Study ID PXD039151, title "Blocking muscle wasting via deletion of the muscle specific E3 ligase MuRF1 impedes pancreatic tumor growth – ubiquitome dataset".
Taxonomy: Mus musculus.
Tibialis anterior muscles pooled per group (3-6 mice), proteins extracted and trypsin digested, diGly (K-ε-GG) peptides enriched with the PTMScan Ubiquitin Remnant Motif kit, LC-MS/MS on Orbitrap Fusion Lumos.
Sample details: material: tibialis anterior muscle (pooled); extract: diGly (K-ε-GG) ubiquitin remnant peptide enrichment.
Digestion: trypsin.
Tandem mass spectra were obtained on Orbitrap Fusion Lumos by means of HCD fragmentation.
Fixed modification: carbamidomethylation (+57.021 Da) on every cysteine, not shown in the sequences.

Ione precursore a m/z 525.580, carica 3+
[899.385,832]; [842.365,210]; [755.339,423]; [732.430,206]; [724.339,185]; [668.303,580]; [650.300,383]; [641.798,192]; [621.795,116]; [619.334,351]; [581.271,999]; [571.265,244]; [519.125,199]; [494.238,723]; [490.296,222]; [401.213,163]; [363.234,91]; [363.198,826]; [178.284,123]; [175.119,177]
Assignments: 175.119 is y1+ +R, 363.198 is y3+ +TS, 494.238 is y4+ +M, 581.271 is y5+ +S, 668.303 is y6+ +S, 755.339 is y7+ +S, 842.365 is y8+ +S, 899.385 is y9+ +G, 571.265 is y10++ +K[GG], 621.795 is y11++ +T, 650.300 is y12++ +G, 401.213 is internal GTK[GG]
Rank 1: AGFGTK[GG]GSSSSMTSR
Posterior probability: 0.99
Bond coverage: 11 of 14 | Measured neutral mass: 1573.718 Da | Order taken from the database: A1-F3, T13-S14